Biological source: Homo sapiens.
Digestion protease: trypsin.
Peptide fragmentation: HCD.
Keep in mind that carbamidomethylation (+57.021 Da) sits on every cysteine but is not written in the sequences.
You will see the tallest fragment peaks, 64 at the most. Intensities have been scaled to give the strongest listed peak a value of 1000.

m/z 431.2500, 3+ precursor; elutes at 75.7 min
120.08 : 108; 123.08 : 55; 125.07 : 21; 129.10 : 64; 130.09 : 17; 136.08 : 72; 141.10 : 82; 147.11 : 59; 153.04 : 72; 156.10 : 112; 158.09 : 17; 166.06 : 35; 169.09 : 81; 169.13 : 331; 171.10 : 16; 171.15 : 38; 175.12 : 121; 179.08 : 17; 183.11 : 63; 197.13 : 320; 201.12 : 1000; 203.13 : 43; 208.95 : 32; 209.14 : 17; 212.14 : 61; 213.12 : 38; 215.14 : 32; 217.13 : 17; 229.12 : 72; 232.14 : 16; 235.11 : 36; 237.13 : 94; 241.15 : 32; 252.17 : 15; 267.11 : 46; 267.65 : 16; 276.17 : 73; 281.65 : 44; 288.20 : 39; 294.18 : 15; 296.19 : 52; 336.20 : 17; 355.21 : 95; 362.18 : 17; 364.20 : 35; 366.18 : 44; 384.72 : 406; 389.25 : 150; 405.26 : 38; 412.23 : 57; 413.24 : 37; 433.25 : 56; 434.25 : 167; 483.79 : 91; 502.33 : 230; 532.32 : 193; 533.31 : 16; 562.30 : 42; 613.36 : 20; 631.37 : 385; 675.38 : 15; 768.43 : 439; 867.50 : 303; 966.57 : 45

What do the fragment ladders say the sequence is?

Given a precursor m/z of 431.2500 and a charge of 3+, the neutral mass equals 1290.728 Da.

y series, read from the C-terminus, beginning at water plus a proton (19.018):
y1 175.12: +156.10 = R
y2 276.17: +101.05 = T
y3 389.25: +113.08 = L/I
y4 502.33: +113.08 = L/I
y5 631.37: +129.04 = maybe E
y6 768.43: +137.06 = H
y7 867.50: +99.07 = V
y8 966.57: +99.07 = V
Step from the last y ion to MH+: 325.17 = residues not identified by this step

That gives <325.17>VVH<129.04>LLTR; these steps do not settle the rest. Read L as L or I.

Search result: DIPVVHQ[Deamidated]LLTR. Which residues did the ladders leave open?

- DIP: calculated 325.164, observed 325.17
- Q[Deamidated]: calculated 129.043, observed 129.04
Peptide mass: 1290.730 Da (calculated).

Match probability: 99%
Fragment annotation: 175.12 is y1, 276.17 is y2, 389.25 is y3, 502.33 is y4, 631.37 is y5, 768.43 is y6, 384.72 is y6^2+, 867.50 is y7, 434.25 is y7^2+, 966.57 is y8, 483.79 is y8^2+, 532.32 is y9^2+, 355.21 is y9^3+, 229.12 is b2, 158.09 is y1-NH3, 613.36 is y5-H2O, 201.12 is a2, 169.13 is int. PV-CO, 197.13 is int. PV, 209.14 is int. VH-CO, 215.14 is int. LT, 237.13 is int. VH, 267.11 is int. HQ[Deamidated], 296.19 is int. PVV, 336.20 is int. VVH, 366.18 is int. VHQ[Deamidated], 433.25 is int. PVVH, 562.30 is int. PVVHQ[Deamidated], 675.38 is int. PVVHQ[Deamidated]L